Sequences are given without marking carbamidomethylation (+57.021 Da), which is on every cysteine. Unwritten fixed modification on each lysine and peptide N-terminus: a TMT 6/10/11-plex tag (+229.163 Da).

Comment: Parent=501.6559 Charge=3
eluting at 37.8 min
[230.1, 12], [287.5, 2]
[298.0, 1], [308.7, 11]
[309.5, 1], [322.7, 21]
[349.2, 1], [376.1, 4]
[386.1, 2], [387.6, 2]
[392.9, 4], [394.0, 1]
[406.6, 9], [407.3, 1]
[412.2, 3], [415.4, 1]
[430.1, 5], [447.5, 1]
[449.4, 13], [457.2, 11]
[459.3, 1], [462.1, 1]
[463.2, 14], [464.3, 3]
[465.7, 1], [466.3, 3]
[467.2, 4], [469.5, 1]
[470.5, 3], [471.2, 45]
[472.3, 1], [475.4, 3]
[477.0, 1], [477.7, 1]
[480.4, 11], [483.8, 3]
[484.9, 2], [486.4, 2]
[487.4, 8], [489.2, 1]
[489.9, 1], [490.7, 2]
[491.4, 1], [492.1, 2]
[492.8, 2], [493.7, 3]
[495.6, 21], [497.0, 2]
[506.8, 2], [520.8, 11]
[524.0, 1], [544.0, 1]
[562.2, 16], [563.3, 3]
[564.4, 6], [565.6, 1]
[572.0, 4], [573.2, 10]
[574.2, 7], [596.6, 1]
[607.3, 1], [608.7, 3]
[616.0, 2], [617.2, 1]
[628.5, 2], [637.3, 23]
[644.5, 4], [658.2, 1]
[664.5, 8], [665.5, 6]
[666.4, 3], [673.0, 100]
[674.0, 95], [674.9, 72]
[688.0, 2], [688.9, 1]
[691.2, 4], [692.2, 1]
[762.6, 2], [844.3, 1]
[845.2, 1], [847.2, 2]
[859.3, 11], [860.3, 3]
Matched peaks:
mz,ion
376.1,y1
463.2,y2
562.2,y3
691.2,y4
859.3,y6
430.1,y6²⁺
608.7,y7²⁺
644.5,b2
322.7,b2²⁺
406.6,b4²⁺
471.2,b5²⁺
520.8,b6²⁺
564.4,b7²⁺
495.6,precursor-H2O³⁺
464.3,y2 13C
563.3,y3 13C
692.2,y4 13C
860.3,y6 13C
Top candidate: GKPAEVSK
Estimated probability: 99%
Chemical formula: C59[13C]12H122N13[15N]3O18 | Theoretical neutral mass: 1501.9437 Da | Share of listed intensity explained: 28% | Bonds covered: 6 of 7 | Species: Mus musculus | Precursor neutral mass: 1501.946 Da

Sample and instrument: Material from Mus musculus was analysed. Proteins were proteolysed with trypsin. Method used for fragmentation: CID. Fragment m/z values are accurate only to about 0.5.